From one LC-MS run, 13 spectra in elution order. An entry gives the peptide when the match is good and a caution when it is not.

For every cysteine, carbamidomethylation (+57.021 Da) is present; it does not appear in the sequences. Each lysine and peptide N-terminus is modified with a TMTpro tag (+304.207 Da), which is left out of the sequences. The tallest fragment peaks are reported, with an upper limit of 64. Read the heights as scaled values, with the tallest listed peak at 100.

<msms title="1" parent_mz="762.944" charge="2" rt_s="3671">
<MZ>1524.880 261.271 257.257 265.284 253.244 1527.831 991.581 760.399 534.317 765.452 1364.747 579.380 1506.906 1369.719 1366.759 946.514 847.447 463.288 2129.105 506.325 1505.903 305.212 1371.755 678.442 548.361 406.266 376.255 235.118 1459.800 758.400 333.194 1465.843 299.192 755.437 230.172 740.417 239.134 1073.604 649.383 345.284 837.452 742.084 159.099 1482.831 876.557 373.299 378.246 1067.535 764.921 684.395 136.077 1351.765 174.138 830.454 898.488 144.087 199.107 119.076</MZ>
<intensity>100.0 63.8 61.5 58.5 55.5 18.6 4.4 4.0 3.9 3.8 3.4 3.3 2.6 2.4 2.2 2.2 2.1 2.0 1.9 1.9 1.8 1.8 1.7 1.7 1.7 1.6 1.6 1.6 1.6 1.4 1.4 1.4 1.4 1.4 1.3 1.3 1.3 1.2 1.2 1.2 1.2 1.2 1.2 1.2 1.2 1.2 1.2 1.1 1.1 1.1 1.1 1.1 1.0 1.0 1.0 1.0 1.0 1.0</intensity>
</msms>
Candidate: TGAPESVQK
Reliability: tentative
Ion assignments: y2 (579.380), y3 (678.442), y6 (991.581), b1 (406.266), b2 (463.288), b3 (534.317), b6 (847.447), b7 (946.514), a3 (506.325), p (1524.880), whole tag (305.212)

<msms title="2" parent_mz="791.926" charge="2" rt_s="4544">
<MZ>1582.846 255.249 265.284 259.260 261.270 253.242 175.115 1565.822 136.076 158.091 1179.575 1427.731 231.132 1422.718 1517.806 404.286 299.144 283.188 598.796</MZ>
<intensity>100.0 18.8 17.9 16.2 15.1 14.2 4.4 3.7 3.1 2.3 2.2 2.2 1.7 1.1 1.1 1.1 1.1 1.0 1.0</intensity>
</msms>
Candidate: VYNASNNELVR
Reliability: tentative
Ion assignments: y10 (1179.575), b1 (404.286), y1-NH3 (158.091), p (1582.846), immonium Y (136.076)

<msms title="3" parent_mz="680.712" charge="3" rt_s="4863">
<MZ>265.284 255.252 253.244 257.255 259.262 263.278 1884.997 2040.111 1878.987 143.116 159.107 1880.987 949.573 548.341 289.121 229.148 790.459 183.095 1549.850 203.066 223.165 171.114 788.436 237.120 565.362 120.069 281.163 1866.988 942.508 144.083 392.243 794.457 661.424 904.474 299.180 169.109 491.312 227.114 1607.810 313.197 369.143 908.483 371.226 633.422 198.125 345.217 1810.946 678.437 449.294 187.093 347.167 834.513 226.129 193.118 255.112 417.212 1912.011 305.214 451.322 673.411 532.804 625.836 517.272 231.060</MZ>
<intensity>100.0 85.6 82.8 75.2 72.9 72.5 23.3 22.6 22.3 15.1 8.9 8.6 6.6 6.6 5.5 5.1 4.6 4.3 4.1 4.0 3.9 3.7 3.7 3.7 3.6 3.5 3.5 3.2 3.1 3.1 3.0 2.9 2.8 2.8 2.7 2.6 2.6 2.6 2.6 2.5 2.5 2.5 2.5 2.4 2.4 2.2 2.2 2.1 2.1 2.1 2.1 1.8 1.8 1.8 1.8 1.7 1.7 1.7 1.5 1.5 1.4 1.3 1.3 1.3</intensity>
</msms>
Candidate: SVGIEADDDRLNK
Reliability: good
PTMs: only the fixed ones
From protein: Large ribosomal subunit protein P2 (Rplp2, G3I3H2)
Species: Cricetulus griseus
Termini: one end was not made by the enzyme
Ion assignments: y1 (451.322), y2 (565.362), y3 (678.437), y5 (949.573), y6 2+ (532.804), y8 2+ (625.836), y11 3+ (517.272), b1 (392.243), b2 (491.312), b3 (548.341), b4 (661.424), b5 (790.459), a4 (633.422), p (2040.111), whole tag (305.214)

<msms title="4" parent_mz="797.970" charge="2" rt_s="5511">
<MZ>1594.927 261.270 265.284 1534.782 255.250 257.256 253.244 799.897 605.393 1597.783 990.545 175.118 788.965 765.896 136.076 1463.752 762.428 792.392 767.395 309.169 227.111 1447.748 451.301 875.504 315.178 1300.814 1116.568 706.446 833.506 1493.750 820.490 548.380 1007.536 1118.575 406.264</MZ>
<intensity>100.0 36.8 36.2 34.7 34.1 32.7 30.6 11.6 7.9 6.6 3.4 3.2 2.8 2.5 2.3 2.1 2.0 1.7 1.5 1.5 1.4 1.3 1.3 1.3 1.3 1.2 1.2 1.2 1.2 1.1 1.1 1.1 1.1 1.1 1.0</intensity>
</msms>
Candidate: TQLDLDGPK
Reliability: fair
Ion assignments: y2 (548.380), y3 (605.393), y5 (833.506), b1 (406.264), b4 (762.428), b5 (875.504), b6 (990.545), p-H2O 2+ (788.965), p (1594.927)

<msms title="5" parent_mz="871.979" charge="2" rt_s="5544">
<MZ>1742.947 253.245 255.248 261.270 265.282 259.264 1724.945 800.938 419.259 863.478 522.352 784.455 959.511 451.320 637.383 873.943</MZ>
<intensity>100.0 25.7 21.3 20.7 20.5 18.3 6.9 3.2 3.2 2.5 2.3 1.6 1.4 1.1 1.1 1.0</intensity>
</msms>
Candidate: NPENTVFDAK
Reliability: good
PTMs: only the fixed ones
Termini: one end was not made by the enzyme
Ion assignments: y1 (451.320), y2 (522.352), y3 (637.383), y4 (784.455), b1 (419.259), b6 (959.511), p-NH3 2+ (863.478), p (1742.947)

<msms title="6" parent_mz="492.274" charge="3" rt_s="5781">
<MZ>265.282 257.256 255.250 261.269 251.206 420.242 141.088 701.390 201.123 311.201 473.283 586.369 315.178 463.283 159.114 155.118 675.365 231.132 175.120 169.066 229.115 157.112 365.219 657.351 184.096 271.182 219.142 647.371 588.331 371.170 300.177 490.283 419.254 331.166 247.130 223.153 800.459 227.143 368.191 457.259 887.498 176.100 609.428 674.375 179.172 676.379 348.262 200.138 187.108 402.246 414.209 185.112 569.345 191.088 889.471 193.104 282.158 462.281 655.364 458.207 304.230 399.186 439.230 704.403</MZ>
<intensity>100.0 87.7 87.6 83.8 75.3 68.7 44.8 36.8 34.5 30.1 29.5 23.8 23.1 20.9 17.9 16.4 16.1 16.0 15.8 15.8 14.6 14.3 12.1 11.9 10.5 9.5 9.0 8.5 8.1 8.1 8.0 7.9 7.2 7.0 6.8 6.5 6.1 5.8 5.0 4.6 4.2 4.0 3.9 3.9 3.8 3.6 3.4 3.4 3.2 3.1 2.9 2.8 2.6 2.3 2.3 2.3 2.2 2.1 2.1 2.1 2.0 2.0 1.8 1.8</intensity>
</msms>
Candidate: DAPSVDIANIR
Reliability: firm
PTMs: only the fixed ones
From protein: Transketolase (Tkt, G3GUU5)
Species: Cricetulus griseus
Termini: one end was not made by the enzyme
Ion assignments: y1 (175.120), y3 (402.246), y4 (473.283), y5 (586.369), y6 (701.390), y7 (800.459), y8 (887.498), b1 (420.242), b3 (588.331), b4 (675.365), b6 (889.471), y5-NH3 (569.345), b4-H2O (657.351), a2 (463.283), a4 (647.371), int(PSVD) (399.186)

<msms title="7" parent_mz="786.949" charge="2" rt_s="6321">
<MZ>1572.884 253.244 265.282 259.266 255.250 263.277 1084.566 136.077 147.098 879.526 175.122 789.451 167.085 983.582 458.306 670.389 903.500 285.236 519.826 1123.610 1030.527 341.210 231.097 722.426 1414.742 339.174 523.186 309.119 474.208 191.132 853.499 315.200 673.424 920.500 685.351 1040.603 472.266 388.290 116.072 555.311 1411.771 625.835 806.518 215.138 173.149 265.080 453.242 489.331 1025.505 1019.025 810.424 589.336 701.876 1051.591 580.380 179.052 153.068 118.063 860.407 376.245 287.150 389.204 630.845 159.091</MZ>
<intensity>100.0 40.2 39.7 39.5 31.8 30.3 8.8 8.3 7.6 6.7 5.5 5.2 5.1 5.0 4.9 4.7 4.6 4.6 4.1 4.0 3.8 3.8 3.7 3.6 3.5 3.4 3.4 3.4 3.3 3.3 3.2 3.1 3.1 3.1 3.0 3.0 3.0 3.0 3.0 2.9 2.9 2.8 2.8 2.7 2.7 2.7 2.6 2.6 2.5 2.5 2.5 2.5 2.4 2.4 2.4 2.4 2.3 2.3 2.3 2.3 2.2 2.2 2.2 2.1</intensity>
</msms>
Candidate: ALPSTEPDGLLR
Reliability: tentative
Ion assignments: y1 (175.122), y4 (458.306), y6 (670.389), y10 (1084.566), b1 (376.245), b2 (489.331), b4 (673.424), b6 (903.500), p (1572.884)

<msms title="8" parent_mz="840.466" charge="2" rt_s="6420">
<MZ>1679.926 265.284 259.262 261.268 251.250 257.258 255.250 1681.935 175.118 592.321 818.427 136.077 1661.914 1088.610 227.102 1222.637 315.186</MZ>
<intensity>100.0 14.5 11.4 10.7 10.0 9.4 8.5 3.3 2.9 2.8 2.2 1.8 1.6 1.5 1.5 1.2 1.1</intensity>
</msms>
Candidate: SAEPELQYVALR
Reliability: good
PTMs: only the fixed ones
Termini: one end was not made by the enzyme
Ion assignments: y1 (175.118), y9 (1088.610), b3 (592.321), b5 (818.427), b8 (1222.637), p (1679.926), immonium Y (136.077)

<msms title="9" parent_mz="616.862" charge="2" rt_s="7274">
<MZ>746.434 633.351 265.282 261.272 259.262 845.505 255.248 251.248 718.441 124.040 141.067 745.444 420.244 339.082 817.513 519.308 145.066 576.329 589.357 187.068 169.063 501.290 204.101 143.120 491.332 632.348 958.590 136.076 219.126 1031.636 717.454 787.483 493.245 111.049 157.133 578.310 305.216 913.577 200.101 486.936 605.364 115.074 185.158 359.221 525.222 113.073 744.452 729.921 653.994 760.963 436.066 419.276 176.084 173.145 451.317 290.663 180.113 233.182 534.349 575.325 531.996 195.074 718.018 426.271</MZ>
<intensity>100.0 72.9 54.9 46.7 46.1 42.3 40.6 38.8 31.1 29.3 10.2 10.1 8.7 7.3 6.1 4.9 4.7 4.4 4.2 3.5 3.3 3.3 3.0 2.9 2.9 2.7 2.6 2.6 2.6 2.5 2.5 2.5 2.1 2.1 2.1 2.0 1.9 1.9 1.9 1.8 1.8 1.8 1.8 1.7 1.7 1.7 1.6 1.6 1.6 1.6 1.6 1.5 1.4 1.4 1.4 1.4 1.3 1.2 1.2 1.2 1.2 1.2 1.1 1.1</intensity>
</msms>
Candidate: DVGGIVLANA
Reliability: firm
PTMs: only the fixed ones
Termini: one end was not made by the enzyme
Ion assignments: y2 (204.101), b1 (420.244), b2 (519.308), b3 (576.329), b4 (633.351), b5 (746.434), b6 (845.505), b7 (958.590), y2-NH3 (187.068), a5 (718.441), a6 (817.513), whole tag (305.216)

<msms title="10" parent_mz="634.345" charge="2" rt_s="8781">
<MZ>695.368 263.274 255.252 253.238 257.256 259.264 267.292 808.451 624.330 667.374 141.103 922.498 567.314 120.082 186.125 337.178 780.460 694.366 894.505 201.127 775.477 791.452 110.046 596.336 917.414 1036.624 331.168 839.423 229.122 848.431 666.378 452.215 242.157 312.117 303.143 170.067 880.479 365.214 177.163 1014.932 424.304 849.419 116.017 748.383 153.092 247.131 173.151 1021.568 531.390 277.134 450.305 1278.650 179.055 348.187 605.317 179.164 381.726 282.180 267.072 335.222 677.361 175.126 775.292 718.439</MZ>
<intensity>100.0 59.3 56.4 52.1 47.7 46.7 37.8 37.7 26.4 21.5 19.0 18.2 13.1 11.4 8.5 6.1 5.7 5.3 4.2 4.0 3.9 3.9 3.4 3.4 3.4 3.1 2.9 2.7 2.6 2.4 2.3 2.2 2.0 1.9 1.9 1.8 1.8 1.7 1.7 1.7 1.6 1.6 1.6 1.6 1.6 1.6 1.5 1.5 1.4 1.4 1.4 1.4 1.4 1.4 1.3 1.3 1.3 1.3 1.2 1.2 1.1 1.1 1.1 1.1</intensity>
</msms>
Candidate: FDGALNVDL
Reliability: firm
PTMs: only the fixed ones
Termini: one end was not made by the enzyme
Ion assignments: y2 (247.131), b2 (567.314), b3 (624.330), b4 (695.368), b5 (808.451), b6 (922.498), b7 (1021.568), y2-H2O (229.122), b4-H2O (677.361), a3 (596.336), a4 (667.374), a5 (780.460), a6 (894.505), immonium F (120.082)

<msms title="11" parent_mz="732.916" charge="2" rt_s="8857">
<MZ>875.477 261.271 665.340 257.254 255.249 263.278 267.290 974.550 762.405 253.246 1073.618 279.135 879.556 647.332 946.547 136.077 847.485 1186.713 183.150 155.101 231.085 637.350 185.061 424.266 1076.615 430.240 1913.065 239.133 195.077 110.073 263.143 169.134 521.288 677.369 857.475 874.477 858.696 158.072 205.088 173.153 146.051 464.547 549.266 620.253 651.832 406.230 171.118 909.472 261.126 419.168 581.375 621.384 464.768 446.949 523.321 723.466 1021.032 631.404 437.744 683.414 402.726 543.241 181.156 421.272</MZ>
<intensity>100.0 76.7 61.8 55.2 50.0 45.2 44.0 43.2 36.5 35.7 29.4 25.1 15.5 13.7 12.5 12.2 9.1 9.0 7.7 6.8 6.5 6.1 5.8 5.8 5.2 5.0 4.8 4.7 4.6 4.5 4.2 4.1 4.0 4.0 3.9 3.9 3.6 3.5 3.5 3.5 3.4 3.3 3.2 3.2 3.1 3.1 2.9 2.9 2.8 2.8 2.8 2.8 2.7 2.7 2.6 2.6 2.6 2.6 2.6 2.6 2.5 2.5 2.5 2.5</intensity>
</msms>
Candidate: SEGSPLVVLPY
Reliability: firm
PTMs: only the fixed ones
From protein: Hepatocyte growth factor receptor (Met, A0A9J7F1W8)
Species: Cricetulus griseus
Termini: one end was not made by the enzyme
Ion assignments: y2 (279.135), b2 (521.288), b4 (665.340), b5 (762.405), b6 (875.477), b7 (974.550), b8 (1073.618), b9 (1186.713), y2-H2O (261.126), b4-H2O (647.332), b6-H2O (857.475), a4 (637.350), a6 (847.485), immonium Y (136.077)

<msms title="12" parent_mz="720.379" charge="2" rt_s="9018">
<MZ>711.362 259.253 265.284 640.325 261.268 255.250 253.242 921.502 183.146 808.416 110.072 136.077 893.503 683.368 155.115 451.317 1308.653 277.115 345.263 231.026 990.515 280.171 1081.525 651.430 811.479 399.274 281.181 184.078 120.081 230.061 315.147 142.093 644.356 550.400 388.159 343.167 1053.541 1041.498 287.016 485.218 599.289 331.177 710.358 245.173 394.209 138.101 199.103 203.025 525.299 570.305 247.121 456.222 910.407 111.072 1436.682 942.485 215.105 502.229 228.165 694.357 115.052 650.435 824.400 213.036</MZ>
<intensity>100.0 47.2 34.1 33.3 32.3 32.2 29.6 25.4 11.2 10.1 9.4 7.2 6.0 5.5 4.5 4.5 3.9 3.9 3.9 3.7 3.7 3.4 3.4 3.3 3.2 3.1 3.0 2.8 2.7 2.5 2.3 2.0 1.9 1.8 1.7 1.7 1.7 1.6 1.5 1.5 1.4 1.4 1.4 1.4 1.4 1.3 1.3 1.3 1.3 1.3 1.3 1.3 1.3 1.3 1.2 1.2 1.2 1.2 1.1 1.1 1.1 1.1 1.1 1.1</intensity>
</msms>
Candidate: GYDAPLCNLL
Reliability: firm
PTMs: only the fixed ones
Termini: one end was not made by the enzyme
Ion assignments: b2 (525.299), b3 (640.325), b4 (711.362), b5 (808.416), b6 (921.502), b7 (1081.525), b9 (1308.653), y4-NH3 (502.229), a4 (683.368), a6 (893.503), a7 (1053.541), int(PLCN) (485.218), immonium Y (136.077)

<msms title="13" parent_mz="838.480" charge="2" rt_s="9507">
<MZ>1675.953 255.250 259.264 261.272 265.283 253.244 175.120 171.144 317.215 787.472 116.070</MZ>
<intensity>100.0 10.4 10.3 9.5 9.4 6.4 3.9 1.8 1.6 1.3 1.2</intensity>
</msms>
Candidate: GAELVDSVLDVVR
Reliability: tentative
Ion assignments: y1 (175.120), y7 (787.472), p (1675.953)

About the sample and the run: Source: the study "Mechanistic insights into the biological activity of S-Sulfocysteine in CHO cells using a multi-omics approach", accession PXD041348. Organism of origin: Cricetulus griseus. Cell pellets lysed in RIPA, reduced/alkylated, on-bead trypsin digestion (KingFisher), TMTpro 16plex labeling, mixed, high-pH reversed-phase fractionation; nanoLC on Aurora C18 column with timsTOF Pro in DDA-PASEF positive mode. Experimental condition: run type: fraction series; strain: CHO-K1 GS; material: cells; extract: tryptic peptides, high pH reversed-phase fraction; fraction: fraction 2. Enzymatic digestion was performed using trypsin. MS/MS acquired on timsTOF Pro.